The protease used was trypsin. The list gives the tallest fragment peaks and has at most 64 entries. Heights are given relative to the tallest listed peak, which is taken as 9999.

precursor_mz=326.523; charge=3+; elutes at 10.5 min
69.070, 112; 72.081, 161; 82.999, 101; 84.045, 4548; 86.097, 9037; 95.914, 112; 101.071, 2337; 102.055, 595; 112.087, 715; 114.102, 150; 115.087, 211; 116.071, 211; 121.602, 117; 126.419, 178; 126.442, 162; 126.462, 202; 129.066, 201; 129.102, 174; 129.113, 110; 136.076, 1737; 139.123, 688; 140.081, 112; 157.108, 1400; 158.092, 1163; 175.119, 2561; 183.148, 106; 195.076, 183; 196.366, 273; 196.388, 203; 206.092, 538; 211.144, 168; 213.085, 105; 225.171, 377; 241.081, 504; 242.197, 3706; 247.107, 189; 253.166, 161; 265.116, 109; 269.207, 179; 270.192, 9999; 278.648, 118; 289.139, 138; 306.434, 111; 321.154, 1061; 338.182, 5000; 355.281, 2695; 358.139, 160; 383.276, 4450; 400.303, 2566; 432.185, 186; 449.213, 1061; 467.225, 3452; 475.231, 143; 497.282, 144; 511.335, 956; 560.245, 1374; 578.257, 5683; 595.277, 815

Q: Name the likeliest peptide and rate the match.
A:
1) RLLQEYR (confidence 0.99)

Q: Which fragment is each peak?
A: [(270.19, "b2"), (86.10, "imm(L/I)"), (578.26, "y4-NH3"), (338.18, "y2"), (84.05, "imm(E-H2O)"), (383.28, "b3"), (242.20, "a2"), (467.23, "y3"), (355.28, "a3"), (175.12, "y1"), (101.07, "imm(Q)"), (136.08, "imm(Y)"), (157.11, "y1-H2O"), (158.09, "y1-NH3"), (321.15, "y2-NH3"), (449.21, "y3-H2O"), (511.34, "b4"), (595.28, "y4"), (112.09, "imm(R-NH3)"), (102.06, "imm(E)"), (253.17, "b2-NH3"), (289.14, "y4-H2O++"), (129.11, "a1")]

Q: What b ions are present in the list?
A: b2, b3 and b4.

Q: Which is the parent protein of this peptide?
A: Ubiquitin-conjugating enzyme E2 2 (SMACR_03099, A0A8S8ZGY9), residues 9 to 15.

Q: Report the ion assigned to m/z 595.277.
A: Identity of m/z 595.277: y4 - the last 4 residues (QEYR), charge 1+.

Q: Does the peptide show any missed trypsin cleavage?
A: 1 left uncut: after R1.